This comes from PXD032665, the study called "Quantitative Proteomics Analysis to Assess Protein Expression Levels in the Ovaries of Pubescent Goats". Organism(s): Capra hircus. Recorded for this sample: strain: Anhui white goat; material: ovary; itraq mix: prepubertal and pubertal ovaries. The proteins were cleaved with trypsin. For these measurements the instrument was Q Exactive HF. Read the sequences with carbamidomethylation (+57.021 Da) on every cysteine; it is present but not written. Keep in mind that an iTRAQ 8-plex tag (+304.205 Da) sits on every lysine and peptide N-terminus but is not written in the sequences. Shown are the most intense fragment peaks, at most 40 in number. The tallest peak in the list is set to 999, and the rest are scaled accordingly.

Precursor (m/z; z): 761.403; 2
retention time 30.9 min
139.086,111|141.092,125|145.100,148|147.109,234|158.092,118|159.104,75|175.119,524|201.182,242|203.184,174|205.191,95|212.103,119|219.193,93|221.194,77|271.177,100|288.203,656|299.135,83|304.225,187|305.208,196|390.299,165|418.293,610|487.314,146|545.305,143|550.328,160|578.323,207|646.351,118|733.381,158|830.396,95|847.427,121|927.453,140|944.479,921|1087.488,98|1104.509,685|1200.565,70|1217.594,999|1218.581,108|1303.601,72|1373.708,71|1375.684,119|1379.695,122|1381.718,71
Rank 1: LCPNSTGAEIR (confidence 99%)
Modifications: only the fixed ones | Theoretical neutral mass: 1520.7924 Da | Order not fixed by the main ion series: G7-E9
Ions assigned: y1-NH3 (158.092) | y1 (175.119) | internal PN (212.103) | y2-NH3 (271.177) | y2 (288.203) | internal PNS (299.135) | a1 (390.299) | b1 (418.293) | y5 (545.305) | a2 (550.328) | b2 (578.323) | y6 (646.351) | y7 (733.381) | y8-NH3 (830.396) | y8 (847.427) | y9-NH3 (927.453) | y9 (944.479) | y10-NH3 (1087.488) | y10 (1104.509)